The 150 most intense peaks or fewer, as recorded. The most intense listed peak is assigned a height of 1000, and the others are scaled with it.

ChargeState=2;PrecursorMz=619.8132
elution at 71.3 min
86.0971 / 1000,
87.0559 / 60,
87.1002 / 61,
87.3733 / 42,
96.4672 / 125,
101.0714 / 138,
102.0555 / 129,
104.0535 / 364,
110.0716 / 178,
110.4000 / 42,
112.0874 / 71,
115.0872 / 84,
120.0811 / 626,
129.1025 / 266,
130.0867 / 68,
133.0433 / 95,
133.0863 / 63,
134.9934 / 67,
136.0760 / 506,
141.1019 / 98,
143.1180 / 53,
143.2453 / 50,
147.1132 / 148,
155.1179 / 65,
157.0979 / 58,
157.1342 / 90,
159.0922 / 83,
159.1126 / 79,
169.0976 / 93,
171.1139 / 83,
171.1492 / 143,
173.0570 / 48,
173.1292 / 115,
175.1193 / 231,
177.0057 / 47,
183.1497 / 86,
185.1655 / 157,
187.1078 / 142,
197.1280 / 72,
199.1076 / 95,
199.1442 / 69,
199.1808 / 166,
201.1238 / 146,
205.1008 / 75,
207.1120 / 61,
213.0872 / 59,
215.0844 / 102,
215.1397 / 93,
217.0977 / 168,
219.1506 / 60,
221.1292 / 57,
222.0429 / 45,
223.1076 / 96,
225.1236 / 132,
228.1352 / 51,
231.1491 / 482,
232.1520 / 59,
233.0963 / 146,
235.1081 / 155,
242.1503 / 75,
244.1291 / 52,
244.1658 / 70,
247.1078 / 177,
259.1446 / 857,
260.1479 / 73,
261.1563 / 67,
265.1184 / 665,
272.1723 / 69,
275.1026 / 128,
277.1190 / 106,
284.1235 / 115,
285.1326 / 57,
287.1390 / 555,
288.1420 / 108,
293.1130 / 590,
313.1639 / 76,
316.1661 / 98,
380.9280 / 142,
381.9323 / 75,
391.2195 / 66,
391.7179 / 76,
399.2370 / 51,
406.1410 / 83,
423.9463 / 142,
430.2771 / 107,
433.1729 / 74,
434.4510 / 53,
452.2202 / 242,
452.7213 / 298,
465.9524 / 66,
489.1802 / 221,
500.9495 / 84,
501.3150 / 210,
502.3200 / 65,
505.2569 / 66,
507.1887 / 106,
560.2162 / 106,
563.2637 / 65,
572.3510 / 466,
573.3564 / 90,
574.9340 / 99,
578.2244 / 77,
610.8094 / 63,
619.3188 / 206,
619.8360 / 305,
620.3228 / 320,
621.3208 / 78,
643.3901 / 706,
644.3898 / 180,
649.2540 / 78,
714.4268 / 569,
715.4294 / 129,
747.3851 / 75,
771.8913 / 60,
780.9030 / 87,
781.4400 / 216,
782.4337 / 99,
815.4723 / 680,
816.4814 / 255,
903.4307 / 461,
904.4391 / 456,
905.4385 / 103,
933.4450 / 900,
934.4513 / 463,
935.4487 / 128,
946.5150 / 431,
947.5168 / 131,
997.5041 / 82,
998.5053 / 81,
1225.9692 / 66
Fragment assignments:
* 86.10 = immonium L/I
* 643.39 = y7
* 815.47 = y9
* 265.12 = a2
* 293.11 = b2
* 714.43 = y8
* 136.08 = immonium Y
* 572.35 = y6
* 946.52 = y10
* 104.05 = immonium M
* 816.48 = y9 M+1
* 175.12 = y1
* 501.32 = y5
* 644.39 = y7 M+1
* 947.52 = y10 M+1
* 102.06 = a1
* 715.43 = y8 M+1
* 275.10 = b2-H2O
* 430.28 = y4
* 507.19 = b4-H2O
* 573.36 = y6 M+1
* 406.14 = b3-H2O
* 578.22 = b5-H2O
* 112.09 = immonium R-NH3
* 502.32 = y5 M+1
* 610.81 = p-H2O(2+)
* 87.10 = immonium L/I M+1
* 244.13 = int(TAA)
* 399.24 = y9-H2O(2+)
Suggested sequence: EYMTAAAAALAR (99%)
Calculated mass: 1237.6125 Da | Bonds covered: 8 of 11 | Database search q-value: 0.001 | Source protein: ER membrane protein complex subunit 2 (WBGene00113426, A0A2A6CZF7)

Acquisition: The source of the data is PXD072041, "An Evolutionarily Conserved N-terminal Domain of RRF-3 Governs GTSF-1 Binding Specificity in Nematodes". Species in the dataset: Caenorhabditis briggsae and Pristionchus pacificus. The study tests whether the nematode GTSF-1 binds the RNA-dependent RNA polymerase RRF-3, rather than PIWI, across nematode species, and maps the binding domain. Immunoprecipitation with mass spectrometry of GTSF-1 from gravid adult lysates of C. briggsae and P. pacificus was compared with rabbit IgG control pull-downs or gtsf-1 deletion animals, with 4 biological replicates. Sample details: material: whole animals (gravid adults); genotype: wild type; treatment: IgG control (rabbit IgG); time: adult; extract: immunoprecipitation. Protease used: trypsin. Acquisition: HCD on Q Exactive Plus.